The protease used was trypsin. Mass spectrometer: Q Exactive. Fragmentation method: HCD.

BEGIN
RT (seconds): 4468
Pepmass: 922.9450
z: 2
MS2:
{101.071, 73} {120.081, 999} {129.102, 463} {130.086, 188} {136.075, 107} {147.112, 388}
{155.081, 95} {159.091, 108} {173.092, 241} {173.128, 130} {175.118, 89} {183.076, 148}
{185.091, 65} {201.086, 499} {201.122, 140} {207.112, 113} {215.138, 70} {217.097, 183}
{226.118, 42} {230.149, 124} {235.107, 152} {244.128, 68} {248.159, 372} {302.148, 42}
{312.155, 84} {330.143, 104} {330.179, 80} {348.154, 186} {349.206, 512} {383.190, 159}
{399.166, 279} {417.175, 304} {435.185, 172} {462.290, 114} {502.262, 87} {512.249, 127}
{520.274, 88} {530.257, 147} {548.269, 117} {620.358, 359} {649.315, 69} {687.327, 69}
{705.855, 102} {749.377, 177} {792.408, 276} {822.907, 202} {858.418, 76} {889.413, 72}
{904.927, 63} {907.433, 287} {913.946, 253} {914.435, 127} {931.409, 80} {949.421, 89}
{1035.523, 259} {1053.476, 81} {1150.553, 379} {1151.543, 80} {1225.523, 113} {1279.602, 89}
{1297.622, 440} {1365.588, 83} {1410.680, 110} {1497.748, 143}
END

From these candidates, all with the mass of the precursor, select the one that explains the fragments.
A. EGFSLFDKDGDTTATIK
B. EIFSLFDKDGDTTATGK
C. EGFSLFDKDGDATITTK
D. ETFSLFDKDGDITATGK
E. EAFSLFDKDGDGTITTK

Pick E, EAFSLFDKDGDGTITTK.

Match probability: 99%
Fragment annotation: {"120.081": "immonium F", "129.102": "y(1)-H2O", "130.086": "y(1)-NH3", "147.112": "y(1)", "173.092": "a(2)", "173.128": "internal-SL-CO", "183.076": "b(2)-H2O", "201.086": "b(2)", "201.122": "internal-SL", "207.112": "internal-FS-CO", "215.138": "internal-TI", "217.097": "internal-FS-H2O", "230.149": "y(2)-H2O", "235.107": "internal-FS", "244.128": "internal-DK", "248.159": "y(2)", "330.143": "b(3)-H2O", "348.154": "b(3)", "349.206": "y(3)", "417.175": "b(4)-H2O", "435.185": "b(4)", "462.290": "y(4)", "520.274": "a(5)", "530.257": "b(5)-H2O", "548.269": "b(5)", "620.358": "y(6)", "649.315": "y(12)^2", "705.855": "y(13)^2", "749.377": "y(14)^2", "792.408": "y(8)", "822.907": "y(15)^2", "858.418": "y(16)^2", "907.433": "y(9)", "913.946": "parent-H2O^2", "914.435": "parent-NH3^2", "1035.523": "y(10)", "1053.476": "b(9)", "1150.553": "y(11)", "1225.523": "b(11)", "1279.602": "y(12)-H2O", "1297.622": "y(12)", "1365.588": "b(13)-H2O", "1497.748": "y(14)"}